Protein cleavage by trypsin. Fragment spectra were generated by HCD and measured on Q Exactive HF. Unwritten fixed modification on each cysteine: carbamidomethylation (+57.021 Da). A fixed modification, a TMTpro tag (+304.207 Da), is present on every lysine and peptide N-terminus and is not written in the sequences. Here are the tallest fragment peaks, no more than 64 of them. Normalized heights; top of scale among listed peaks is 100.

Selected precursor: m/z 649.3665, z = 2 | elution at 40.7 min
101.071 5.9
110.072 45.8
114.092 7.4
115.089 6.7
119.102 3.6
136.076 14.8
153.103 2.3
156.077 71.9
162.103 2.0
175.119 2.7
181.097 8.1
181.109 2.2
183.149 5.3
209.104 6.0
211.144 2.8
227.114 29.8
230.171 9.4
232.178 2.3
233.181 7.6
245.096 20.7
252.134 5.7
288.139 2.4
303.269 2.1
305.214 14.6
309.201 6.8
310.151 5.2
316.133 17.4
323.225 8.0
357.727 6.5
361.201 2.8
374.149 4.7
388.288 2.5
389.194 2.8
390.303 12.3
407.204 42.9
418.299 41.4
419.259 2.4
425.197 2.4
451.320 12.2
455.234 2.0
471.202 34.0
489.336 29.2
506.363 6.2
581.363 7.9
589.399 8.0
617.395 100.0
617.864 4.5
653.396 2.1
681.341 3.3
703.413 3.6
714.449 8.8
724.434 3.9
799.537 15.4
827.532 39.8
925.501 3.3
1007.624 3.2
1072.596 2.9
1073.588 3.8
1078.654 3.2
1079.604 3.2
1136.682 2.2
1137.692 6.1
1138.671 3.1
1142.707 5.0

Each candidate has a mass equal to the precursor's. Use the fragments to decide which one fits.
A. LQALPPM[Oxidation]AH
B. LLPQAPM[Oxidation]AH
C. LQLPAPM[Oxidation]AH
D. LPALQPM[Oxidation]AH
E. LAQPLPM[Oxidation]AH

E, that is, LAQPLPM[Oxidation]AH.

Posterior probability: 99%
Annotated peaks: 156.08 (y1); 227.11 (y2); 374.15 (y3); 471.20 (y4); 681.34 (y6); 418.30 (b1); 489.34 (b2); 617.40 (b3); 714.45 (b4); 827.53 (b5); 209.10 (y2-H2O); 310.15 (y3-CH4SO); 407.20 (y4-CH4SO); 1007.62 (b7-CH4SO); 1078.65 (b8-CH4SO); 390.30 (a1); 589.40 (a3); 799.54 (a5); 183.15 (int. PL-CO); 211.14 (int. PL); 245.10 (int. PM[Oxidation]); 316.13 (int. PM[Oxidation]A); 455.23 (int. PLPM[Oxidation]); 101.07 (immonium Q); 110.07 (immonium H); 305.21 (whole tag)